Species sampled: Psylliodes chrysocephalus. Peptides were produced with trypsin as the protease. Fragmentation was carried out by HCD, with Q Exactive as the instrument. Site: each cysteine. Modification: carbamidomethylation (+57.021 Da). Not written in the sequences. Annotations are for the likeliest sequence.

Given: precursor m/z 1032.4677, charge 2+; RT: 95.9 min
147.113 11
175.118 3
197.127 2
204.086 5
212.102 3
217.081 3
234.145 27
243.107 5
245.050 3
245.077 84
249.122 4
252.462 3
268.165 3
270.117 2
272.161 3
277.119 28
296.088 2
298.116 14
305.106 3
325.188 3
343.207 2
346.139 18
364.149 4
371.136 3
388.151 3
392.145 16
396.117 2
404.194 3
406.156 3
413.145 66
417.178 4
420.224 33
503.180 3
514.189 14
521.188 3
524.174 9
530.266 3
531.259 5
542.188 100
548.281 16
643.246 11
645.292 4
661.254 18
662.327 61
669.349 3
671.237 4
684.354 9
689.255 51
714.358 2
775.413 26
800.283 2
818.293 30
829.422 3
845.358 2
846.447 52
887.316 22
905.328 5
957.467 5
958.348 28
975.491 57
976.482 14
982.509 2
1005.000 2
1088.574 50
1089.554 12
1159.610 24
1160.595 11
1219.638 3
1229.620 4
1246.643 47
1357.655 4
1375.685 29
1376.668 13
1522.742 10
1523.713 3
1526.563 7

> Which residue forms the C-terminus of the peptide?
K (lysine).

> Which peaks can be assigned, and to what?
147.113 -> y1 | 234.145 -> y2 | 420.224 -> y3 | 548.281 -> y4 | 662.327 -> y5 | 775.413 -> y6 | 846.447 -> y7 | 975.491 -> y8 | 1088.574 -> y9 | 1159.610 -> y10 | 1246.643 -> y11 | 1375.685 -> y12 | 1522.742 -> y13 | 298.116 -> b2 | 413.145 -> b3 | 542.188 -> b4 | 689.255 -> b5 | 818.293 -> b6 | 905.328 -> b7 | 530.266 -> y4-H2O | 531.259 -> y4-NH3 | 645.292 -> y5-NH3 | 829.422 -> y7-NH3 | 1229.620 -> y11-NH3 | 396.117 -> b3-NH3 | 524.174 -> b4-H2O | 800.283 -> b6-H2O | 887.316 -> b7-H2O | 958.348 -> b8-H2O | 514.189 -> a4 | 217.081 -> ES internal | 243.107 -> NQ internal | 245.077 -> DE internal | 249.122 -> EF-CO internal | 272.161 -> SAL internal | 277.119 -> EF internal | 346.139 -> FES-H2O internal | 364.149 -> FES internal | 392.145 -> DEF internal | 521.188 -> DEFE internal

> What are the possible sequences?
- [Gln->pyro-Glu]-QWDEFESALEALNQWSK | 99%

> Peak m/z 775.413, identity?
Peak at m/z 775.413, assigned y6: the last 6 residues (LNQWSK), charge 1+.

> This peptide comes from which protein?
KASH domain-containing protein (PSYICH_LOCUS12718, A0A9P0D983), residues 2202 to 2218.